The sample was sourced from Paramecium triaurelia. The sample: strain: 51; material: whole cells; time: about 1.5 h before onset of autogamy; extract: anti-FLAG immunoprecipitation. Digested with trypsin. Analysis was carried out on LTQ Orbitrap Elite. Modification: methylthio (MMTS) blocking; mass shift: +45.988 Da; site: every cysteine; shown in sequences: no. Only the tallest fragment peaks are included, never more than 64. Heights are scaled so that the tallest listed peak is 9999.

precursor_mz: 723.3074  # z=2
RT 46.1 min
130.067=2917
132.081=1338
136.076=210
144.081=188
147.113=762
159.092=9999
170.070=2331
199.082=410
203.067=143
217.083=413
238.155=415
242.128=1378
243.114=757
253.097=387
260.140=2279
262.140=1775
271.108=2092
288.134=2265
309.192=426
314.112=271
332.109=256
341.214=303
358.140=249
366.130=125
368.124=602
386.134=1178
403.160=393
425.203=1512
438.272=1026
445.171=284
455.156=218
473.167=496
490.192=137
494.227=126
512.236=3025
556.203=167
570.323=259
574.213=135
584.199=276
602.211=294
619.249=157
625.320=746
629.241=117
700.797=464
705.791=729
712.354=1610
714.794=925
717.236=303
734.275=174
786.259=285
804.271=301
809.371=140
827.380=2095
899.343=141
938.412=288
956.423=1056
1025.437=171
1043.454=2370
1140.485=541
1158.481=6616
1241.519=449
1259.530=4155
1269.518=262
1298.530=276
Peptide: WTDSEDSLSYDK - 99%
Modified residues: none | Elemental formula: C62H88N14O26 | Calculated mass: 1444.5994 Da | Mass error: +0.6 ppm | Matched intensity: 67% | Bond coverage: 11 of 11 | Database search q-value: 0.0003 | Neutral mass: 1444.600 Da
Ions assigned:
130.067=2917 none
132.081=1338 none
136.076=210 imm. Y
144.081=188 none
147.113=762 y1
159.092=9999 imm. W
170.070=2331 none
199.082=410 none
203.067=143 internal-DS
217.083=413 internal-TD
238.155=415 none
242.128=1378 none
243.114=757 none
253.097=387 none
260.140=2279 a2
262.140=1775 y2
271.108=2092 none
288.134=2265 b2
309.192=426 none
314.112=271 none
332.109=256 internal-DSE
341.214=303 none
358.140=249 none
366.130=125 internal-SYD
368.124=602 none
386.134=1178 none
403.160=393 b3
425.203=1512 y3
438.272=1026 none
445.171=284 none
455.156=218 none
473.167=496 none
490.192=137 b4
494.227=126 y4-H2O
512.236=3025 y4
556.203=167 none
570.323=259 none
574.213=135 none
584.199=276 none
602.211=294 none
619.249=157 none
625.320=746 y5
629.241=117 none
700.797=464 none
705.791=729 none
712.354=1610 y6
714.794=925 p-NH3++
717.236=303 none
734.275=174 none
786.259=285 none
804.271=301 none
809.371=140 y7-H2O
827.380=2095 y7
899.343=141 none
938.412=288 y8-H2O
956.423=1056 y8
1025.437=171 y9-H2O
1043.454=2370 y9
1140.485=541 none
1158.481=6616 y10
1241.519=449 y11-H2O
1259.530=4155 y11
1269.518=262 none
1298.530=276 none